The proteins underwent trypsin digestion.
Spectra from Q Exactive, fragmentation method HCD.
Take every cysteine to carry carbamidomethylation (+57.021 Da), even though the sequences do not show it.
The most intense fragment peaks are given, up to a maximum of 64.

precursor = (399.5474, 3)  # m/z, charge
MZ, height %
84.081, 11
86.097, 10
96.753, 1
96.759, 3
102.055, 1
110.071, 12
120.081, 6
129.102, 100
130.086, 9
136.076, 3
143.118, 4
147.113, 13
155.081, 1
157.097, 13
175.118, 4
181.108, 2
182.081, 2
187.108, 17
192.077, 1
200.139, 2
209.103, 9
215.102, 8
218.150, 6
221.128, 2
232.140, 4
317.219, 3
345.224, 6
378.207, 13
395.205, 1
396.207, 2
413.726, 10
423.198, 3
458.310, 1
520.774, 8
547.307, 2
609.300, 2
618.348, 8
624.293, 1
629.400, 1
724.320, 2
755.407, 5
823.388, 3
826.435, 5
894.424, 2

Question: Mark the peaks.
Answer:
- y1 +K, 147.113
- y2 +A, 218.150
- y3 +V, 317.219
- y5 +TE, 547.307
- y6 +A, 618.348
- y7 +H, 755.407
- y7++, 378.207
- y8 +A, 826.435
- y8++, 413.726
- y10++ +DV, 520.774
- b2 +GV, 157.097
- y1-NH3, 130.086
- y2-H2O, 200.139
- a2, 129.102
- int AH-CO, 181.108
- int VD-CO, 187.108
- int AH, 209.103
- int VD, 215.102
- int DVAH, 423.198
- immonium K-NH3, 84.081
- immonium E, 102.055
- immonium H, 110.071

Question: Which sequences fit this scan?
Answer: {"GVDVAHATEVAK": "99%"}

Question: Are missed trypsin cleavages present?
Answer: Missed sites: 0.